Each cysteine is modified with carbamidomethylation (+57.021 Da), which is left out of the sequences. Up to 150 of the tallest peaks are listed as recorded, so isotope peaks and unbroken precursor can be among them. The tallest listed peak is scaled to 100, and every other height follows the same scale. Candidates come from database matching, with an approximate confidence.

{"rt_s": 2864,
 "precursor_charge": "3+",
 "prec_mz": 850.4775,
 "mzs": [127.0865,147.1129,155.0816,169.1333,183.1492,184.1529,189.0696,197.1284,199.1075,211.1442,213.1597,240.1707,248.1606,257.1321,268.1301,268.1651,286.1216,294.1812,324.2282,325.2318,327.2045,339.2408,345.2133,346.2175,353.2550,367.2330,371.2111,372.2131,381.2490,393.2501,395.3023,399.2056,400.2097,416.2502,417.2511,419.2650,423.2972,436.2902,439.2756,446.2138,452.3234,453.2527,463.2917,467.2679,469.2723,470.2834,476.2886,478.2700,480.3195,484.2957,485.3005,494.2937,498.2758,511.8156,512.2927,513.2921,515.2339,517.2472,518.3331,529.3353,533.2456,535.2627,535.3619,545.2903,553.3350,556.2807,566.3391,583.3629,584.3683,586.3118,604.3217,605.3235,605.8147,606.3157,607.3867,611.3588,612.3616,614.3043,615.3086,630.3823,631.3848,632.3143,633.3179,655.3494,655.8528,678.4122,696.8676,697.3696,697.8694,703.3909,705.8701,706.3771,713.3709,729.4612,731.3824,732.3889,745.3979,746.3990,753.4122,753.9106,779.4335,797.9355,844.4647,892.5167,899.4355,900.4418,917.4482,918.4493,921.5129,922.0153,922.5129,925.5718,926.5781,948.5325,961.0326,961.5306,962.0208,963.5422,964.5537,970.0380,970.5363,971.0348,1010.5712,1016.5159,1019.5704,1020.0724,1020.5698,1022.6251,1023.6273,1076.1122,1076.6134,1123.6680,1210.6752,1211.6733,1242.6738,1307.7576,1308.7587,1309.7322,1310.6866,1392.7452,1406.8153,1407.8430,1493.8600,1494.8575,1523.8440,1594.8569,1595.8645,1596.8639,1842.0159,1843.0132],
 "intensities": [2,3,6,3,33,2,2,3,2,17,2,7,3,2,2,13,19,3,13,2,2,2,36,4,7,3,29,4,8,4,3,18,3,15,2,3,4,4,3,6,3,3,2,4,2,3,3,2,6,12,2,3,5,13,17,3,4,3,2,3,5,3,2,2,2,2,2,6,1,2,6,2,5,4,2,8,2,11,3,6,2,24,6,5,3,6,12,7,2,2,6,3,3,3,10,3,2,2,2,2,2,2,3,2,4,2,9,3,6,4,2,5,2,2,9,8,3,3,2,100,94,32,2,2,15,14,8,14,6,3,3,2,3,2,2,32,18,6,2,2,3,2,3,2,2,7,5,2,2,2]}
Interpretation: MGPIIVPPGGHSVPSTPPVVTIAPTK
How sure: 99%
Next best: none close
PTMs: none | Elemental formula: C117H193N29O32S | Share of listed intensity explained: 72% | Bonds covered: 19 of 25 | Neutral mass: 2548.411 Da
Ion assignments: [(127.0865, "GP-CO internal"), (147.1129, "y1"), (155.0816, "GP internal"), (169.1333, "VP-CO internal"), (183.1492, "PI-CO internal"), (184.1529, "PI-CO internal iso1"), (189.0696, "b2"), (197.1284, "VP internal"), (199.1075, "TP internal"), (211.1442, "PI internal"), (213.1597, "IV internal"), (248.1606, "y2"), (268.1651, "GPI internal"), (286.1216, "b3"), (294.1812, "VPP internal"), (324.2282, "PII internal"), (325.2318, "PII internal iso1"), (327.2045, "y3-H2O"), (345.2133, "y3"), (346.2175, "y3 iso1"), (371.2111, "a4"), (372.2131, "a4 iso1"), (381.2490, "GPII internal"), (393.2501, "PPVV internal"), (399.2056, "b4"), (400.2097, "b4 iso1"), (416.2502, "y4"), (417.2511, "y4 iso1"), (423.2972, "PIIV internal"), (446.2138, "PPGGH internal"), (463.2917, "y9^2"), (484.2957, "a5"), (485.3005, "a5 iso1"), (494.2937, "PPVVT internal"), (511.8156, "y10^2"), (512.2927, "b5"), (513.2921, "b5 iso1"), (529.3353, "y5"), (533.2456, "PPGGHS internal"), (535.2627, "PGGHSV internal"), (553.3350, "y11-H2O^2"), (583.3629, "a6"), (584.3683, "a6 iso1"), (611.3588, "b6"), (612.3616, "b6 iso1"), (630.3823, "y6"), (631.3848, "y6 iso1"), (844.4647, "y17^2"), (921.5129, "y19^2"), (922.0153, "y19^2 iso1"), (922.5129, "y19^2 iso2"), (925.5718, "y9"), (926.5781, "y9 iso1"), (961.0326, "y20-H2O^2"), (961.5306, "y20-H2O^2 iso1"), (970.0380, "y20^2"), (970.5363, "y20^2 iso1"), (971.0348, "y20^2 iso2"), (1010.5712, "y21-H2O^2"), (1019.5704, "y21^2"), (1020.0724, "y21^2 iso1"), (1020.5698, "y21^2 iso2"), (1022.6251, "y10"), (1023.6273, "y10 iso1"), (1076.1122, "y22^2"), (1076.6134, "y22^2 iso1"), (1123.6680, "y11"), (1242.6738, "b13"), (1307.7576, "y13"), (1308.7587, "y13 iso1"), (1406.8153, "y14"), (1493.8600, "y15"), (1494.8575, "y15 iso1"), (1842.0159, "y19"), (1843.0132, "y19 iso1")]

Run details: Sample conditions: run type: standard. Acquired with HCD fragmentation. Origin: chemical peptide synthesis.